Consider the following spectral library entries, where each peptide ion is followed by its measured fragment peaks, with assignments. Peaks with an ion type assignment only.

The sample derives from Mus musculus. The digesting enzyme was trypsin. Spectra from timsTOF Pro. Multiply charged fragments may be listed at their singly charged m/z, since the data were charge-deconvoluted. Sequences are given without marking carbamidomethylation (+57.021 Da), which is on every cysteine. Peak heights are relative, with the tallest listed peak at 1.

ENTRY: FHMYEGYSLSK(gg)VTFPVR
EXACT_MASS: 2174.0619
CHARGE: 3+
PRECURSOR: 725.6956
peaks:
371.236,0.06 <y3>
518.308,0.04 <y4>
619.358,0.10 <y5>
718.421,0.22 <y6>
729.332,0.07 <b11^2>
778.862,0.04 <b12^2>
880.447,0.04 <y14^2>
928.362,0.05 <b7>
1015.395,0.03 <b8>
1047.587,0.03 <y8>
1110.474,0.06 <b9-H2O>
1215.510,0.05 <b10>
1247.707,0.06 <y10>
2175.070,1.00 <precursor>
//
Match confidence: 0.90